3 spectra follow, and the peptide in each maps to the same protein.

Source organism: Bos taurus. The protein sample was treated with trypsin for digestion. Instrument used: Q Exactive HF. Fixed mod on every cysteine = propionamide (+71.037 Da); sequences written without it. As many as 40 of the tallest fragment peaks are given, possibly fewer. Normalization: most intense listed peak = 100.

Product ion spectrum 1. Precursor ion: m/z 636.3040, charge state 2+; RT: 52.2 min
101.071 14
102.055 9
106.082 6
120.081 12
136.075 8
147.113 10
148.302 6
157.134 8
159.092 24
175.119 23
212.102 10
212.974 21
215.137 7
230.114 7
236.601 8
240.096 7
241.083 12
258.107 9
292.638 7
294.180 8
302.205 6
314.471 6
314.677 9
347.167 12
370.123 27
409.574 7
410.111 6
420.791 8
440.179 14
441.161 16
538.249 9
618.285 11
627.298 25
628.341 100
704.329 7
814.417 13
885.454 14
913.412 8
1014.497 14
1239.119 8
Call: QEEAWPALGDR (prob. 0.99)
Fragment assignments:
628.341,y6
370.123,b3-NH3
627.298,precursor-H2O++
159.092,imm W
175.119,y1
441.161,b4-NH3
885.454,y8
1014.497,y9
101.071,a1
440.179,b4-H2O
814.417,y7
347.167,y3
241.083,b2-NH3
258.107,b2
314.677,y6++
102.055,imm E
230.114,a2
240.096,b2-H2O

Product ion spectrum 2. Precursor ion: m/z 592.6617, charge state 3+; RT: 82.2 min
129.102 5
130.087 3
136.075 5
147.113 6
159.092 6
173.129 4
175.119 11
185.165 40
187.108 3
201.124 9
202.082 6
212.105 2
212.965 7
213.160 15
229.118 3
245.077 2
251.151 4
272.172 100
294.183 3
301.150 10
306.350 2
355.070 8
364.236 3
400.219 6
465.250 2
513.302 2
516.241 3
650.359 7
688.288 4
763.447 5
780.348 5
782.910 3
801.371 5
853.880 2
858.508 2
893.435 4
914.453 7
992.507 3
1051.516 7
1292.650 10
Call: VLSNVVIHLLGDEDPR (prob. 0.99)
Fragment assignments:
272.172,y2
185.165,a2
213.160,b2
175.119,y1
301.150,int. SNV
201.124,int. LS
1051.516,y9
914.453,y8
400.219,int. SNVV
202.082,int. SN
801.371,y7
251.151,int. IH
688.288,y6
173.129,int. LS-CO
516.241,y4
364.236,int. IHL
513.302,b5
245.077,int. DE

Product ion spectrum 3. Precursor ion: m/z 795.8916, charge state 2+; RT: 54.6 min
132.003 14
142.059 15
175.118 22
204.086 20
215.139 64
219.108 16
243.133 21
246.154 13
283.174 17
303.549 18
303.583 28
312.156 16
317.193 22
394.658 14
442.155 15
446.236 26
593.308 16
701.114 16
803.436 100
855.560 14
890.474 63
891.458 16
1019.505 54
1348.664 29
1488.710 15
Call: EISGGQESPLFEAAR (prob. 0.99)
Fragment assignments:
803.436,y7
215.139,a2
890.474,y8
1019.505,y9
1348.664,y13
446.236,y4
317.193,y3
175.118,y1
243.133,b2
593.308,y5
312.156,b3-H2O
246.154,y2

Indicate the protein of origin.
Huntingtin (HTT, E1B8E7).